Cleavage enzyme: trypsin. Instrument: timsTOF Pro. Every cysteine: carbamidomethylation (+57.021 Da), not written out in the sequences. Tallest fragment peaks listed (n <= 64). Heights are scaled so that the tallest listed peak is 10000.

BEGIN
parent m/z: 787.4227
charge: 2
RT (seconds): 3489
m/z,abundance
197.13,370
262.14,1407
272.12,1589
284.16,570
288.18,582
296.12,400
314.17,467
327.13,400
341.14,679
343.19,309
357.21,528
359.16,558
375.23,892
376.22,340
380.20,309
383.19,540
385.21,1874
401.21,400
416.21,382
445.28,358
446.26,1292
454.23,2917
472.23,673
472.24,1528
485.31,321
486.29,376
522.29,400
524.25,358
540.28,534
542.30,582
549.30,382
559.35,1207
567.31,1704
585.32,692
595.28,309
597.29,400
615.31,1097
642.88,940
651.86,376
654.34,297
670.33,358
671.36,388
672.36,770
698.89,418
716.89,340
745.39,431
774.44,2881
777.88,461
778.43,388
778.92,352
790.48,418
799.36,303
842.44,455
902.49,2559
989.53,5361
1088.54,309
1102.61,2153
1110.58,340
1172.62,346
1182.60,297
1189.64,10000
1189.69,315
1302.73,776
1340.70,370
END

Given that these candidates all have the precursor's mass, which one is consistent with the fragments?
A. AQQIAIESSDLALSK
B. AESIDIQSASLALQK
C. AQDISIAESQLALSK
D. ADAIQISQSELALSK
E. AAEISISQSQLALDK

It is E, AAEISISQSQLALDK. b and y ions matched to peaks: 2 for A, 1 for B, 1 for C, 1 for D and 16 for E.

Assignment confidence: very high
Fragment matches: 262.14 [y2] | 272.12 [b3] | 314.17 [int AEI] | 357.21 [y3-H2O] | 375.23 [y3] | 385.21 [b4] | 401.21 [int AEIS] | 446.26 [y4] | 454.23 [b5-H2O] | 472.24 [b5] | 559.35 [y5] | 567.31 [b6-H2O] | 585.32 [b6] | 651.86 [y12^2] | 654.34 [b7-H2O] | 672.36 [b7] | 774.44 [y7] | 778.43 [precursor-H2O^2] | 778.92 [precursor-NH3^2] | 902.49 [y8] | 989.53 [y9] | 1102.61 [y10] | 1110.58 [b11-H2O] | 1172.62 [y11-NH3] | 1182.60 [b12-NH3] | 1189.64 [y11] | 1302.73 [y12]